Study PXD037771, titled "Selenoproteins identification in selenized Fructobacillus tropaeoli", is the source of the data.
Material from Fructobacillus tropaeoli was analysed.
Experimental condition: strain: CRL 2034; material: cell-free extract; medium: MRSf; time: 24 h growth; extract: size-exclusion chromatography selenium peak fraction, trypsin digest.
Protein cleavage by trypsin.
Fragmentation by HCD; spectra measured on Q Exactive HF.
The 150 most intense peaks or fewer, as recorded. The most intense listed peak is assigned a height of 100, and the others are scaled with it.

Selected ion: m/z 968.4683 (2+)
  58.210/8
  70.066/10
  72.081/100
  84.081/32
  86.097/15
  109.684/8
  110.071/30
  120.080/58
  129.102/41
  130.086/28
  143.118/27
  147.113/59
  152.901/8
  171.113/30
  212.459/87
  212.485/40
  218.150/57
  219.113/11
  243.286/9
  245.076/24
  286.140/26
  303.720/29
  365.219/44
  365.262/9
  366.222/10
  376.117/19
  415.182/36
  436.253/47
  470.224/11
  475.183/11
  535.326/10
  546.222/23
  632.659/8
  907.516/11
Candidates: {"AVDEMVHQSFDAAVAFAK": "very strong, 99%"}
Mods: none
Backbone bonds with an ion: 9 of 17
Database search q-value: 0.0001
From protein: D-lactate dehydrogenase (FTRO_0060350, A0A3F3HFV6)
Species: Fructobacillus tropaeoli
Measured neutral mass: 1934.922 Da
Annotated peaks: 72.081 immonium V | 147.113 y1 | 120.080 immonium F | 218.150 y2 | 436.253 y4 | 365.219 y3 | 129.102 y1-H2O | 415.182 b4 | 84.081 immonium K-NH3 | 110.071 immonium H | 171.113 b2 | 130.086 y1-NH3 | 143.118 a2 | 286.140 b3 | 245.076 int. DE | 546.222 b5 | 376.117 int. DEM | 475.183 int. VDEM | 219.113 int. AF | 366.222 y3 isotope | 535.326 y5